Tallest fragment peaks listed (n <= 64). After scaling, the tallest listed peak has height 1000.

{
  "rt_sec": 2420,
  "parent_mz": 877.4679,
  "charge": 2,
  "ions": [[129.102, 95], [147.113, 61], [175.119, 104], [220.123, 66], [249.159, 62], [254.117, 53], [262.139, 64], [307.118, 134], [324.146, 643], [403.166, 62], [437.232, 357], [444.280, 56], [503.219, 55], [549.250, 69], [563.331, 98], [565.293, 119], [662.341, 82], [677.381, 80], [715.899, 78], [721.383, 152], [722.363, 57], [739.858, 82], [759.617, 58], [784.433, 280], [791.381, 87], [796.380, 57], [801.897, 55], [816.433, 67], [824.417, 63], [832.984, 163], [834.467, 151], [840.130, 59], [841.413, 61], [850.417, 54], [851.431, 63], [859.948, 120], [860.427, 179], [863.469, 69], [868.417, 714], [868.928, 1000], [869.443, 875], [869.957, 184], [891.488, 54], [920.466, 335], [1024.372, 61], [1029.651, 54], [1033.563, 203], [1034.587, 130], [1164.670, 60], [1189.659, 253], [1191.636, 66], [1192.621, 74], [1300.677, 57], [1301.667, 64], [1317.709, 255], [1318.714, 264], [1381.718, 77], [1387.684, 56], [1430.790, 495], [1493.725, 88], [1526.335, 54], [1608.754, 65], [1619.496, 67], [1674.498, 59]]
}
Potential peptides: {"WHLQGVLGWNPKYR": "99%"}
Chemical formula: C84H120N24O18
Monoisotopic mass: 1752.9212 Da
Mass error: +0.0 ppm
Bonds covered: 10 of 13
Observed mass: 1752.921 Da
Stretches of unproven order: G5-V6, P11-Y13
Peak identities:
324.15 → b(2)
1430.79 → y(12)
437.23 → b(3)
920.47 → y(7)
784.43 → y(13)++
1318.71 → y(11) isotope
1317.71 → y(11)
1189.66 → y(10)
1033.56 → y(8)
721.38 → b(6)
834.47 → b(7)
565.29 → b(4)
175.12 → y(1)
563.33 → y(4)
677.38 → y(5)
715.90 → y(12)++
863.47 → y(6)
1300.68 → y(11)-NH3
891.49 → b(8)

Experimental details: Sample conditions: run type: standard. The fragmentation method was HCD. No biological sample was used; the peptides were synthesised.